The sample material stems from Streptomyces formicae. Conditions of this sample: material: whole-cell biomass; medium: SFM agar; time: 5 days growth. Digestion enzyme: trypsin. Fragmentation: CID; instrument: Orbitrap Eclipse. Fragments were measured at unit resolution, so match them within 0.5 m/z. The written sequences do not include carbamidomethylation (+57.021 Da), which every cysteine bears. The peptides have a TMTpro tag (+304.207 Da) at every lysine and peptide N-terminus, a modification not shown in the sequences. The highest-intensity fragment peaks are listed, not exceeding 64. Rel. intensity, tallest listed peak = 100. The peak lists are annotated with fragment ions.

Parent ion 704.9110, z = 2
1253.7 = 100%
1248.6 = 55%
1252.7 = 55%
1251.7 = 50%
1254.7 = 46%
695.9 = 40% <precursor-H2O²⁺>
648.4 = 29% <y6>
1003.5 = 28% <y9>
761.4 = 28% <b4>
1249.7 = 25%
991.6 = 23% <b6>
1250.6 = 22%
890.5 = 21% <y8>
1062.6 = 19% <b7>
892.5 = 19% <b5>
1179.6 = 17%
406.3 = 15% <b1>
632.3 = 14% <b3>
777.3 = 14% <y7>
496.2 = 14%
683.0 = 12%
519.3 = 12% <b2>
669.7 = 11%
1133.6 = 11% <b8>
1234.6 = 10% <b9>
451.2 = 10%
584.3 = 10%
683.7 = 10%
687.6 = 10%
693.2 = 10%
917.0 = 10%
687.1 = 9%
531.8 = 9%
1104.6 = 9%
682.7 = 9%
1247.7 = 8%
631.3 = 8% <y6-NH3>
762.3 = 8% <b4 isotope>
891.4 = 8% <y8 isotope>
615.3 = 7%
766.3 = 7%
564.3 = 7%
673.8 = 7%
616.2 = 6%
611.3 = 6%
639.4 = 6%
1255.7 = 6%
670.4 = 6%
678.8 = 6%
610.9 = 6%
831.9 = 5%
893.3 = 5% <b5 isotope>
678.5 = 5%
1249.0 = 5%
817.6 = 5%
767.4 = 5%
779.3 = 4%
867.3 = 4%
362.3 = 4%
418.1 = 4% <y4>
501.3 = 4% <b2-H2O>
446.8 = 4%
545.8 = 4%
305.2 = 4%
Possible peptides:
#1 TIIEMVAATR (confident)
Mods: only the fixed ones
Molecular formula: C55[13C]7H110N14[15N]2O18S
Error: -0.4 ppm
Bonds covered: 9 of 9
From protein: Acyl-CoA dehydrogenase (KY5_6350c, A0A291QII2)
Protein's organism: Streptomyces formicae
Observed mass: 1407.807 Da
Order not shown by the fragments: none